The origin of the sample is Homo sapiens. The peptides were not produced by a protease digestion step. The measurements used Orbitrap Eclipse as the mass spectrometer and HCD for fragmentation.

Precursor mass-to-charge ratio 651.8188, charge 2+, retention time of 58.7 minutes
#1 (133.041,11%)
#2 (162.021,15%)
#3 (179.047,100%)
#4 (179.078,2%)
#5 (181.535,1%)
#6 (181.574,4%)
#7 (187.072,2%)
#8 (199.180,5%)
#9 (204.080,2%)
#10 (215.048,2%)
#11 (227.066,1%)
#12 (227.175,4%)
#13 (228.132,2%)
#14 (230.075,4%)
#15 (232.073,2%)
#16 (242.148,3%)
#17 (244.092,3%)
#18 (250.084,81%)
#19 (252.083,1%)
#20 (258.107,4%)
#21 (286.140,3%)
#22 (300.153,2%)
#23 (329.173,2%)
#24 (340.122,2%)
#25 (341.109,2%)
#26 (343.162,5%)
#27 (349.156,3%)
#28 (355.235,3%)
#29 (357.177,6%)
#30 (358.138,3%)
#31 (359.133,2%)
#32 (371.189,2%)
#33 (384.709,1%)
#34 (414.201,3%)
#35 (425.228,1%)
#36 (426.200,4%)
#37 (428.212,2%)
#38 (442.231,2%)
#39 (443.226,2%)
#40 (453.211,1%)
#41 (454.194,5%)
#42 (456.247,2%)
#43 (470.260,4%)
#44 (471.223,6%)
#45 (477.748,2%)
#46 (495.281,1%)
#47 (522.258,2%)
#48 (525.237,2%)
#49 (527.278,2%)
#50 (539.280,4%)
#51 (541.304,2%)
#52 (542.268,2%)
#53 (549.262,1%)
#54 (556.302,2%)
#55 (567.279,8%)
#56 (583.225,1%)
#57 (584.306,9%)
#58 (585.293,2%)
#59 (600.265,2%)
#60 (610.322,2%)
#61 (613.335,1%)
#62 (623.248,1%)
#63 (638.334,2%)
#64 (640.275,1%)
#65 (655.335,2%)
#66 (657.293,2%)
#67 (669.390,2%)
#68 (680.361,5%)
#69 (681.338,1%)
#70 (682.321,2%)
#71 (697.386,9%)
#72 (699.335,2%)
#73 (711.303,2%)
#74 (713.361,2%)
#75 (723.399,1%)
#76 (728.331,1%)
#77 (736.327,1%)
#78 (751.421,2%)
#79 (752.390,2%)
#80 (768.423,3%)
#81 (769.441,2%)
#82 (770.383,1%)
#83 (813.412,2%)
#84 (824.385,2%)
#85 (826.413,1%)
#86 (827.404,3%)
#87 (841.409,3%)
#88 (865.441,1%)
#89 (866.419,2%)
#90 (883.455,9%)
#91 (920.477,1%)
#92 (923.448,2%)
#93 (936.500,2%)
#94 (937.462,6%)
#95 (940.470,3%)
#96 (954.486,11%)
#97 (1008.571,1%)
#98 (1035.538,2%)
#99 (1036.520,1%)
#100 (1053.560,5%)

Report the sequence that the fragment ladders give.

Since the precursor at m/z 651.8188 has charge 2+, its neutral mass is 1301.623 Da.

Start at 19.018 (water plus a proton) and follow the y series from the C-terminus:
y1 179.047: +160.029 = C(+57.02)
y2 250.084: +71.037 = A
y3 349.156: +99.072 = V
Gap from the last y ion to MH+: 953.47 = an unassigned stretch

Reading from the N-terminal end, the b series starts at a proton (1.007):
b2 227.175: +226.168 = a gap consistent with L/I + L/I
b3 355.235: +128.060 = Q
b4 470.260: +115.025 = D
b5 584.306: +114.046 = N
b6 697.386: +113.080 = L/I
b7 768.423: +71.037 = A
b8 883.455: +115.032 = D
b9 954.486: +71.031 = A
b10 1053.560: +99.074 = V
How far from the last b ion to MH+ minus water? 231.06 = possibly A + C(+57.02) (order not shown)

Putting the steps together: [226.168]QDNLADAVAC(cam). This is not a full sequence. L stands for leucine or isoleucine, which have the same mass.

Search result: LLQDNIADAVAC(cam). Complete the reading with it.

226.168 = LL (calculated 226.168)
Calculated mass 1301.629 Da; observed 1301.623 Da.

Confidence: 99%
Marked peaks: 179.047 y(1), 250.084 y(2), 349.156 y(3), 227.175 b(2), 355.235 b(3), 470.260 b(4), 584.306 b(5), 697.386 b(6), 768.423 b(7), 883.455 b(8), 954.486 b(9), 1053.560 b(10), 232.073 y(2)-H2O, 567.279 b(5)-NH3, 680.361 b(6)-NH3, 865.441 b(8)-H2O, 866.419 b(8)-NH3, 937.462 b(9)-NH3, 1035.538 b(10)-H2O, 1036.520 b(10)-NH3, 199.180 a(2), 669.390 a(6), 187.072 int(AD), 228.132 int(NI), 230.075 int(DN), 242.148 int(LQ), 244.092 int(QD), 258.107 int(ADA), 286.140 int(DAV), 300.153 int(IAD), 343.162 int(DNI), 357.177 int(LQD), 371.189 int(IADA), 133.041 imm(C(cam))